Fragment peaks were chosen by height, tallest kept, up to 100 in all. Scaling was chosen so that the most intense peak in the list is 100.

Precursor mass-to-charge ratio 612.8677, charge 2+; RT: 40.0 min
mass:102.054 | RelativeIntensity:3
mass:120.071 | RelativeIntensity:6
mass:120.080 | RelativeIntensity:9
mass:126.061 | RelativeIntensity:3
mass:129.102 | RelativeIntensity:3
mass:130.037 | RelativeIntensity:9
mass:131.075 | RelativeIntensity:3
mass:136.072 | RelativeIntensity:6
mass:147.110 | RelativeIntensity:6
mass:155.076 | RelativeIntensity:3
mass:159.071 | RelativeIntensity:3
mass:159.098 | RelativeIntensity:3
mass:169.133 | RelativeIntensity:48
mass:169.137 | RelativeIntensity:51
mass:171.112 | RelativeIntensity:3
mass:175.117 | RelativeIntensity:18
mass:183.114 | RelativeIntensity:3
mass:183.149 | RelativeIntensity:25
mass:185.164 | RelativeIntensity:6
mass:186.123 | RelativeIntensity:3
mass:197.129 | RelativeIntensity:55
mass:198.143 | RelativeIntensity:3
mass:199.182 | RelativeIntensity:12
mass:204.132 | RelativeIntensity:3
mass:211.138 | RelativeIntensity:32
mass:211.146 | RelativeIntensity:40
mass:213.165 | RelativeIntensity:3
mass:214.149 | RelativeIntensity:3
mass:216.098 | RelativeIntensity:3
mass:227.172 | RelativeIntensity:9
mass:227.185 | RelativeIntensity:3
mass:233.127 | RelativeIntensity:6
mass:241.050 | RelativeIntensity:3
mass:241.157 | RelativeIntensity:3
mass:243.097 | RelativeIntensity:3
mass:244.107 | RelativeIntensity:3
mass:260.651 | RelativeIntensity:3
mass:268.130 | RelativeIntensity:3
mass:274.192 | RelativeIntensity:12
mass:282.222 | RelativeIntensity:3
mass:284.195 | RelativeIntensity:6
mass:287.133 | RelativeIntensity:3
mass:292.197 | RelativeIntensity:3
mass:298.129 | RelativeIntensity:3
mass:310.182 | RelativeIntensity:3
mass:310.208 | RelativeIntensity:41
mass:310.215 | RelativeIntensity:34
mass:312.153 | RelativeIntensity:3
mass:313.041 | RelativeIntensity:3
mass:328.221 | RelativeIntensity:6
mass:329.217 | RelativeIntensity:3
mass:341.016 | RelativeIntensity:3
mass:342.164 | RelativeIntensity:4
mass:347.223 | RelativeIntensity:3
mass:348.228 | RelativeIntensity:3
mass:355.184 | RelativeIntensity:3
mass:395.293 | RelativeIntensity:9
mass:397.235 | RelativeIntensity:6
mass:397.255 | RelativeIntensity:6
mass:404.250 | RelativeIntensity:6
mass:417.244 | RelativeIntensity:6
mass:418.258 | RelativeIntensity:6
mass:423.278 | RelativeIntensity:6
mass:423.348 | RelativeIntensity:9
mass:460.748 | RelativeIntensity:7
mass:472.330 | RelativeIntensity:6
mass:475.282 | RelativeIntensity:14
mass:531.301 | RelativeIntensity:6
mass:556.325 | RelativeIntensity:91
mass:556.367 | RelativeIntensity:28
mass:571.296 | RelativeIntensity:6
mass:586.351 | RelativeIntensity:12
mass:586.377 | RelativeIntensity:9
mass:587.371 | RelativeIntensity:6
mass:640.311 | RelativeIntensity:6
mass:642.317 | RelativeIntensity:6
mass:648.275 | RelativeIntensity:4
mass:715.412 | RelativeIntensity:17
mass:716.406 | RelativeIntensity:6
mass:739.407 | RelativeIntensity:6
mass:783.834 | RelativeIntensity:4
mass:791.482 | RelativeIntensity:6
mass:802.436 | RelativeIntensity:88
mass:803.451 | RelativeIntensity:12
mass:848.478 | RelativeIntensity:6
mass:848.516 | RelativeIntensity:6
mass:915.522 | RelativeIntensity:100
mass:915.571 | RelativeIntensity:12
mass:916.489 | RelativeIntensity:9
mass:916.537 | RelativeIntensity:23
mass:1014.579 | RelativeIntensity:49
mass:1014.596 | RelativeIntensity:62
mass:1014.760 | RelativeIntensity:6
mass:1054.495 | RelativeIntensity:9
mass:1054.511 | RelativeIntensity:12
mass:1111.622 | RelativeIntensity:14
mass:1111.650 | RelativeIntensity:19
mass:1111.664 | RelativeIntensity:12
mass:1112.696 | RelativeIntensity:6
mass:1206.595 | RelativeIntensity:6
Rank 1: IPVLSENVVVR 0.99
Formula: C55H97N15O16 | Precursor error: -2.4 ppm | Share of listed intensity explained: 53% | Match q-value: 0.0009 | Measured neutral mass: 1223.721 Da
Assignments: 175.12 (y(1) +R); 274.19 (y(2) +V); 472.33 (y(4) +VV); 586.38 (y(5) +N); 715.41 (y(6) +E); 802.44 (y(7) +S); 915.52 (y(8) +L); 1014.60 (y(9) +V); 1111.65 (y(10) +P); 556.33 (y(10)++); 211.15 (b(2) +IP); 310.22 (b(3) +V); 292.20 (b(3)-H2O); 183.15 (a(2)); 282.22 (a(3)); 169.13 (PV-CO internal); 185.16 (VL-CO internal); 197.13 (PV internal); 213.17 (VL internal); 102.05 (imm. E); 587.37 (y(5) 13C); 716.41 (y(6) 13C); 803.45 (y(7) 13C); 916.54 (y(8) 13C)

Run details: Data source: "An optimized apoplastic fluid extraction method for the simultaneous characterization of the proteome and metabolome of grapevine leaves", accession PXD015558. Sample from Vitis vinifera. Sample details: material: leaf apoplastic fluid; extract: apoplastic proteins, methanol/ammonium acetate precipitated, in-gel trypsin digest. Protein digestion was performed with trypsin. Which instrument? TripleTOF 6600.